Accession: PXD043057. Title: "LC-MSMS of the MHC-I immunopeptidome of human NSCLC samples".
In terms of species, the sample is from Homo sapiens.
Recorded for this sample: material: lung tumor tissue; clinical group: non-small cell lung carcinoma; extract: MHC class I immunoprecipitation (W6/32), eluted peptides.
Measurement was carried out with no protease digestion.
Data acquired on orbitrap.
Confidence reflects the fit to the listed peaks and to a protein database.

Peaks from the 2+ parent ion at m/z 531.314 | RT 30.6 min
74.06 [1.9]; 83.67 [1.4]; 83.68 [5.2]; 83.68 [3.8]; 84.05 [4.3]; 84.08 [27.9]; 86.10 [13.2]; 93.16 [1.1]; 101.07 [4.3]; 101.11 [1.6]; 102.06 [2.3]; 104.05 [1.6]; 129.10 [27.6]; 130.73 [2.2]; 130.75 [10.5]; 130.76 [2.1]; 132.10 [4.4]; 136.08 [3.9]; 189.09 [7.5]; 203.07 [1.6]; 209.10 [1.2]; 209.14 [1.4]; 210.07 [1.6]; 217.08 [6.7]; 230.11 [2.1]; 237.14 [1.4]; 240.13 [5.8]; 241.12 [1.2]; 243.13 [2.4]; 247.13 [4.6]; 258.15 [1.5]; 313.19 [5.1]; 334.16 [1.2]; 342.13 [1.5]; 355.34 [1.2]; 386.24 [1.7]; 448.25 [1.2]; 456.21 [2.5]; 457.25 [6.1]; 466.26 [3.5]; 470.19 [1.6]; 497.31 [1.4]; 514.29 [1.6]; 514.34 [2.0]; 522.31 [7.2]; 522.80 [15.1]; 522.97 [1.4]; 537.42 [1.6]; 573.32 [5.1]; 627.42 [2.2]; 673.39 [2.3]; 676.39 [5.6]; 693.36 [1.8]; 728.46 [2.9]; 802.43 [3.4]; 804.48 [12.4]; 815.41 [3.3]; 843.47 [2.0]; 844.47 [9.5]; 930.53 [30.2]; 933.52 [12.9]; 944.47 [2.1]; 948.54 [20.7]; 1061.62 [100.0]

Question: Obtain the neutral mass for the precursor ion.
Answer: Neutral mass: 1060.613 Da; formula: (m/z − 1.00728) × 2.

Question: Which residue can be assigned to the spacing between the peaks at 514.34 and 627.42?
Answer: Observed 113.08, residue mass 113.08, matched to leucine or isoleucine (L/I).

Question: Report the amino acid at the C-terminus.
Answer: L/I = leucine or isoleucine.

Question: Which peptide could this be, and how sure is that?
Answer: KEKKLTSDL
Match confidence: 99%

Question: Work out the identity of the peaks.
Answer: {"imm(T)": 74.06, "imm(E-H2O)": 84.05, "imm(K-NH3)": 84.08, "imm(L/I)": 86.10, "a1": 101.11, "imm(E)": 102.06, "y1": 132.10, "b2-H2O": 240.13, "b2-NH3": 241.12, "y2": 247.13, "b2": 258.15, "y3": 334.16, "b3": 386.24, "b8-NH3^2+": 457.25, "b4-NH3": 497.31, "b4": 514.34, "precursor-H2O^2+": 522.31, "precursor-NH3^2+": 522.80, "b5": 627.42, "y6": 676.39, "b6": 728.46, "y7": 804.48, "b8": 930.53, "y8": 933.52, "precursor": 1061.62}

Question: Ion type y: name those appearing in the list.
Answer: y1, y2, y3, y6, y7 and y8.

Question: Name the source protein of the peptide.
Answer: Ribosome-binding protein 1 (RRBP1, Q9P2E9), residues 1355 to 1363.